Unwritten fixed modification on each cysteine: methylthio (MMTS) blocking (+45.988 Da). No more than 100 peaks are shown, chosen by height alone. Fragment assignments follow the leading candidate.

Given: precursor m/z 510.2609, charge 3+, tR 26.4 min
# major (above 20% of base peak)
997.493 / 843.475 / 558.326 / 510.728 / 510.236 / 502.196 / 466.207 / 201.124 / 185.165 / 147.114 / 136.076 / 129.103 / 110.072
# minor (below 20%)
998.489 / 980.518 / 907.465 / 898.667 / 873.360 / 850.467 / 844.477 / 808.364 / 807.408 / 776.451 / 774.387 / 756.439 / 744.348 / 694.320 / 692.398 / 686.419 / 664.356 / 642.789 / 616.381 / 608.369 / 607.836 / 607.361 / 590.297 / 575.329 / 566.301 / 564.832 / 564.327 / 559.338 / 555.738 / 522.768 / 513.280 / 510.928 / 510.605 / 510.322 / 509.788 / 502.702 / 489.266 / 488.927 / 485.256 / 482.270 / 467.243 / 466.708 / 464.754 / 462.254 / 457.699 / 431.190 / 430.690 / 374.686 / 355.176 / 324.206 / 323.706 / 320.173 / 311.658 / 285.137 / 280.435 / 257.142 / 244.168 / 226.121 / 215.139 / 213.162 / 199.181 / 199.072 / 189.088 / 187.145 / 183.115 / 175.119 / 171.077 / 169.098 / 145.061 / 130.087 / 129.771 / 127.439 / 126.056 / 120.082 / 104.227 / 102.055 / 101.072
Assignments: y1 +R at 175.119; y6 at 616.381; y9 +SGM[Oxidation] at 907.465; y10(2+) +H at 522.768; b2 +HF at 285.137; b4 +SI at 485.256; b5(2+) +H at 311.658; b6(2+) +S at 355.176; y8-CH4SO at 756.439; y9-CH4SO at 843.475; b4-H2O at 467.243; b7-H2O(2+) at 374.686; b11-H2O(2+) at 555.738; a2 at 257.142; p-CH4SO(3+) at 488.927; imm(H) at 110.072; imm(F) at 120.082; p-CH4SO(3+)+i at 489.266; y9-CH4SO+i at 844.477
Call: HFSIHSGM[Oxidation]GSALLR
Reliability: highly likely, 90%
PTMs: oxidation on M8 | Precursor mass error: -0.5 ppm | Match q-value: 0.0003 | Protein: tRNA-dihydrouridine(20) synthase [NAD(P)+] (SMM1, P53720) | Taxon: Saccharomyces cerevisiae | Neutral mass: 1527.761 Da | Residues whose order the peaks leave open: H1-F2, S3-I4, G7-M8, G9-L13

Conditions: The sample comes from Saccharomyces cerevisiae. Sample details: material: mitochondria; method: Orbitrap Exploris 480, DDA positive mode. The protein sample was treated with trypsin for digestion.